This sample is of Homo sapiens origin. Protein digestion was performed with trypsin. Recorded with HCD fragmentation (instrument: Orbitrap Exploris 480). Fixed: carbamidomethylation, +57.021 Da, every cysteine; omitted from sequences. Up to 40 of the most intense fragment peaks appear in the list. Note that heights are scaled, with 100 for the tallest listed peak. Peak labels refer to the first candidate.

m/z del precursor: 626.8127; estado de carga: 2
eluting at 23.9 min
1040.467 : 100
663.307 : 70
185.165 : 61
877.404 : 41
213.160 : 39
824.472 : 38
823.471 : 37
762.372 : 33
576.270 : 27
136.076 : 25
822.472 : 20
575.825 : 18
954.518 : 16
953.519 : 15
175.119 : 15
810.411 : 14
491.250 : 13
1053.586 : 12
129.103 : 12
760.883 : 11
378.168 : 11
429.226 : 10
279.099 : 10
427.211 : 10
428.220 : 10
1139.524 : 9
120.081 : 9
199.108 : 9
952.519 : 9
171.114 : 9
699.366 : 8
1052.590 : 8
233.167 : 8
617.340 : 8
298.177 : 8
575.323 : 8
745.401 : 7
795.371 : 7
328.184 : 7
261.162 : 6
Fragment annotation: 175.12 [y1 +R], 576.27 [y6], 663.31 [y7 +S], 762.37 [y8 +V], 877.40 [y9 +D], 1040.47 [y10 +Y], 213.16 [b2 +IV], 491.25 [b4 +YD], 185.17 [a2], 279.10 [int. YD], 378.17 [int. VYD], 136.08 [immonium Y]
Best candidate: IVYDVSGAASDR
Estimated probability: 0.99
Calculated monoisotopic mass: 1251.6095 Da
Mass error: +1.1 ppm
Explained intensity: 56%
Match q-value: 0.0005